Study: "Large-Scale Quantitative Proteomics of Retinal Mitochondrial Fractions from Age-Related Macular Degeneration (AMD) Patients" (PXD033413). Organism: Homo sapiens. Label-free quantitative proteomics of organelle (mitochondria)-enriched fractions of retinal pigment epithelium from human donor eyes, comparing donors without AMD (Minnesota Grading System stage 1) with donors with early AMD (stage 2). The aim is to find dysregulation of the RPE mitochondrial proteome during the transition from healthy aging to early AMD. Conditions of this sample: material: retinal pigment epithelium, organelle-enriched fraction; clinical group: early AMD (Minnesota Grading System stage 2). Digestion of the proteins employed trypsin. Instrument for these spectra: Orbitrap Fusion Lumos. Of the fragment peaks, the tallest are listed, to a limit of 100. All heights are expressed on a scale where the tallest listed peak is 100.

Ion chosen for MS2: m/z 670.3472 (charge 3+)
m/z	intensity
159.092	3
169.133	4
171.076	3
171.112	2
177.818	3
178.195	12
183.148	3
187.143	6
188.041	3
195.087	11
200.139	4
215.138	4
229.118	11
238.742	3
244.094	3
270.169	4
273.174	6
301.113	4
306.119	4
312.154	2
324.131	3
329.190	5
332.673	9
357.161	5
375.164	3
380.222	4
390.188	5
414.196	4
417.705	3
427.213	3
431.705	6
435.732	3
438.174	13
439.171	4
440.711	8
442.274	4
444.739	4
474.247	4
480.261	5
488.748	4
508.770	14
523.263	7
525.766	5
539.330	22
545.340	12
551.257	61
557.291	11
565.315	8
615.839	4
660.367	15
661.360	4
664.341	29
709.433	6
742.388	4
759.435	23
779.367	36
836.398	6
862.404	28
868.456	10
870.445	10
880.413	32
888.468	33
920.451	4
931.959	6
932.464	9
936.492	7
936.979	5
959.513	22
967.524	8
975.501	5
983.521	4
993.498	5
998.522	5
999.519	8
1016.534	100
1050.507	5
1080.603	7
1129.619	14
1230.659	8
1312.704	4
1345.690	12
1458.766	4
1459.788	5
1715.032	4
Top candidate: HGENIIDTLGAEVDRLEK
Certainty: 99%
Molecular formula: C85H141N25O31; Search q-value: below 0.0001; Protein match: Proton-coupled zinc antiporter SLC30A9, mitochondrial (SLC30A9, Q6PML9); Taxon: Homo sapiens; Observed mass: 2008.020 Da
Fragment assignments:
* 171.112 = internal LG
* 187.143 = internal TL-CO
* 195.087 = b2
* 215.138 = internal TL
* 229.118 = internal ID
* 244.094 = internal EN
* 273.174 = y4^2
* 301.113 = internal GEN
* 306.119 = b3-H2O
* 324.131 = b3
* 332.673 = b6^2
* 380.222 = y6^2
* 390.188 = b7^2
* 414.196 = internal GENI
* 431.705 = b8-H2O^2
* 435.732 = y7-H2O^2
* 438.174 = b4
* 440.711 = b8^2
* 444.739 = y7^2
* 480.261 = y8^2
* 488.748 = b9-NH3^2
* 508.770 = y9^2
* 523.263 = a5
* 525.766 = b10^2
* 545.340 = y4
* 551.257 = b5
* 565.315 = y10^2
* 615.839 = y11^2
* 660.367 = y5
* 664.341 = b6
* 759.435 = y6
* 779.367 = b7
* 862.404 = b8-H2O
* 880.413 = b8
* 888.468 = y7
* 931.959 = b17^2
* 932.464 = b17^2 isotope
* 936.492 = y17^2
* 959.513 = y8
* 975.501 = b9-H2O
* 993.498 = b9
* 998.522 = y9-H2O
* 999.519 = y9-NH3
* 1016.534 = y9
* 1050.507 = b10
* 1129.619 = y10
* 1230.659 = y11
* 1345.690 = y12
* 1458.766 = y13